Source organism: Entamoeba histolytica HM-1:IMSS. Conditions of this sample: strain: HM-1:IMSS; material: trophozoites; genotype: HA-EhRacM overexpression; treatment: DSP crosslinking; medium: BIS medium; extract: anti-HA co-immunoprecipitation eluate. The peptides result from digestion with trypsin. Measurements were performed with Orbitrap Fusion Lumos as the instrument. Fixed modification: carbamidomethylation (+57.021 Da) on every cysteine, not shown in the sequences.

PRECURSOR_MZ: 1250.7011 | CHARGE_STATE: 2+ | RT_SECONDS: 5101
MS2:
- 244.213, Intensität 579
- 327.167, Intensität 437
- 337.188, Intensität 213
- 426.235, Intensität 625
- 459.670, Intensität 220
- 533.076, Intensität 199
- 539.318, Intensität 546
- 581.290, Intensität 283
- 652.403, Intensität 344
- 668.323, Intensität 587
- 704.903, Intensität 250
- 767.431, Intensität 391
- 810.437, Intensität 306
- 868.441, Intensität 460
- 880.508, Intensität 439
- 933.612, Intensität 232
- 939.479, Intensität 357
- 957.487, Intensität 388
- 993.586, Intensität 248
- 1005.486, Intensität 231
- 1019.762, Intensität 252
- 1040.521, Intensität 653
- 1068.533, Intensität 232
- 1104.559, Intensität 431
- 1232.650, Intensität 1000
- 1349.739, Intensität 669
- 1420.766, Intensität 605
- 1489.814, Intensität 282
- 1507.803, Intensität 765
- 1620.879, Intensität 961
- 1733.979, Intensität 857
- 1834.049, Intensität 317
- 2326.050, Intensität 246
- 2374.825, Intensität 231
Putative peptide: LVEPTQVIISAVPITETYSNVVK
Est. probability: 90%
Competing matches: none found
Chemical formula: C114H190N26O36; Theoretical neutral mass: 2499.3836 Da; Share of listed intensity explained: 64%; Bond coverage: 8 of 22; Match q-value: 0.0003; Neutral mass: 2499.388 Da
Ion assignments:
m/z 1232.650: y11-H2O
m/z 1620.879: y15
m/z 1733.979: y16
m/z 1507.803: y14
m/z 1349.739: y12
m/z 1040.521: y9
m/z 426.235: internal-PTQV
m/z 1420.766: y13
m/z 539.318: internal-PTQVI
m/z 880.508: b8
m/z 327.167: internal-PTQ
m/z 767.431: b7
m/z 939.479: y8
m/z 652.403: internal-PTQVII
m/z 810.437: y7
m/z 1489.814: y14-H2O
m/z 993.586: b9